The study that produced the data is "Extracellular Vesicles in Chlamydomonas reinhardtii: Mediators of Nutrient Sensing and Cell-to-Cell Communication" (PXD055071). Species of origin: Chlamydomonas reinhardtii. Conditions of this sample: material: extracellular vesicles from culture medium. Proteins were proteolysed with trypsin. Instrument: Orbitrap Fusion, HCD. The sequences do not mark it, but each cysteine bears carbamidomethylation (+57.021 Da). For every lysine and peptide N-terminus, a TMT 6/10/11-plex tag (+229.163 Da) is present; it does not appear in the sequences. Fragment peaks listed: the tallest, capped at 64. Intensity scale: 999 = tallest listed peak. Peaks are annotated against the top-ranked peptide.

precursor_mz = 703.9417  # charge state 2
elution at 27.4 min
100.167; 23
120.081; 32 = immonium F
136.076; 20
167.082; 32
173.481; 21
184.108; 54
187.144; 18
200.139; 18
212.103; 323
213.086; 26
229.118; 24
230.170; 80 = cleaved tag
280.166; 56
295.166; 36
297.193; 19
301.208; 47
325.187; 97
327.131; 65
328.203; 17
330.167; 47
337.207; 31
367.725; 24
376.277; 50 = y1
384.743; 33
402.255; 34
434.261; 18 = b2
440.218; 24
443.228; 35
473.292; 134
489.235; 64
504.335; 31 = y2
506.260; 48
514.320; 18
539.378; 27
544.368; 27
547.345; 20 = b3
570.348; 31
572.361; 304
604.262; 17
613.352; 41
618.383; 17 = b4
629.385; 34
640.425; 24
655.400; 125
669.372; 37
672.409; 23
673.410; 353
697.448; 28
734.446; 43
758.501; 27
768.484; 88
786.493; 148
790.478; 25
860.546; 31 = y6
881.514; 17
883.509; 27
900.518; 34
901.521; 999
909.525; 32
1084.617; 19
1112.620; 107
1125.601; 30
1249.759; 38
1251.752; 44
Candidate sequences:
* GFIATALQK - fairly confident, 90%
Bonds covered: 5 of 8; Source protein: Protein kinase domain-containing protein (CHLRE_17g700133v5, A0A2K3CNV4); Position in protein: 487-495; Organism: Chlamydomonas reinhardtii; Observed mass: 1405.869 Da; Residues whose order the peaks leave open: G1-F2, T5-L7